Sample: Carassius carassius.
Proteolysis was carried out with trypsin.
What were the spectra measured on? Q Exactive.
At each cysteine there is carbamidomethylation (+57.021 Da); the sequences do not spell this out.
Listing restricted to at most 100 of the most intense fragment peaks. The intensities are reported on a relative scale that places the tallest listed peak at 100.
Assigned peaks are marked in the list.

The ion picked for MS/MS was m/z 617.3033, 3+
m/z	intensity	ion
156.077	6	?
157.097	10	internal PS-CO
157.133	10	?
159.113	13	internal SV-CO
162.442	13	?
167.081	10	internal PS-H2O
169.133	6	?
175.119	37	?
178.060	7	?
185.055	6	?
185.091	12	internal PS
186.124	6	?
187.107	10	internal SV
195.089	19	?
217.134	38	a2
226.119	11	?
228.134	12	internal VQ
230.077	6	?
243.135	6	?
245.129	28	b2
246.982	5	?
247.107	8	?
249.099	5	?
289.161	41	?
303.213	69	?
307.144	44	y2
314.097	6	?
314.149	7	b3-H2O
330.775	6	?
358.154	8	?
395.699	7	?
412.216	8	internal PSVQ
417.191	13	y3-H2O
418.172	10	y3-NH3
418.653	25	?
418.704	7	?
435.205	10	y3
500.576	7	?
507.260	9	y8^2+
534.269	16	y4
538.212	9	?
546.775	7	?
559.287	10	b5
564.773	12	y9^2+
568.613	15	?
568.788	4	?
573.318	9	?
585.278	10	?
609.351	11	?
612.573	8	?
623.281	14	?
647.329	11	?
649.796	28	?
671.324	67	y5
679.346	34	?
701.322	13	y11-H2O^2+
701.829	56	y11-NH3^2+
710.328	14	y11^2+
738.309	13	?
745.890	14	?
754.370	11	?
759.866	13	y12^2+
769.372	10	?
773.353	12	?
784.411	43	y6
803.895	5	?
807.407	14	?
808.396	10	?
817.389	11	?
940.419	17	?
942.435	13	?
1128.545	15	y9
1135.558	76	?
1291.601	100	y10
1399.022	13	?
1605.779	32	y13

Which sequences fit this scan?
FPSVQYDTQLHVQCK - near certain, 99%

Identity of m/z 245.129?
At m/z 245.129 the ion is b2, which denotes the first 2 residues (FP), charge 1+.

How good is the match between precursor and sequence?
Against the calculated m/z of 617.3016, the error is +2.8 ppm.